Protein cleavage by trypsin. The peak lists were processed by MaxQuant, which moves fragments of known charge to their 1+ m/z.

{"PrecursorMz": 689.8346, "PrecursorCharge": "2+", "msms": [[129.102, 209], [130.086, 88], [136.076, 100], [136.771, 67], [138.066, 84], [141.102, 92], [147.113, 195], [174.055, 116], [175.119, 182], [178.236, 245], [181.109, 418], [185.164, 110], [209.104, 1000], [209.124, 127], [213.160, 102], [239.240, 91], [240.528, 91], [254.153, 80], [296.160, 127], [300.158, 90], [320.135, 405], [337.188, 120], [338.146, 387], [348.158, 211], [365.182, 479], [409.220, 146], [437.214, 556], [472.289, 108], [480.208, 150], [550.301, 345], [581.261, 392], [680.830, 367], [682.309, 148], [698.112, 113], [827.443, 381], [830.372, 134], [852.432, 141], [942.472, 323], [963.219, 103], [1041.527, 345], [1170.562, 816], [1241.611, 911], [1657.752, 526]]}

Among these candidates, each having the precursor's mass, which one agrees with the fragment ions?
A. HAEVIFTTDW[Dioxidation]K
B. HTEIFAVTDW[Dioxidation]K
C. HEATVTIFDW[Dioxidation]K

Option A: HAEVIFTTDW[Dioxidation]K. The matched b and y ions number 13 for A, 5 for B and 6 for C.

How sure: 90%
Peaks accounted for: 209.104 [b2], 1241.611 [y10], 1170.562 [y9], 437.214 [b4], 365.182 [y2], 181.109 [a2], 320.135 [b3-H2O], 581.261 [y4], 338.146 [b3], 680.830 [parent-H2O(2+)], 550.301 [b5], 1041.527 [y8], 942.472 [y7], 348.158 [y2-NH3], 129.102 [y1-H2O], 147.113 [y1], 480.208 [y3], 682.309 [y5], 409.220 [a4], 185.164 [internal-VI-CO], 213.160 [internal-VI], 300.158 [internal-AEV], 130.086 [y1-NH3]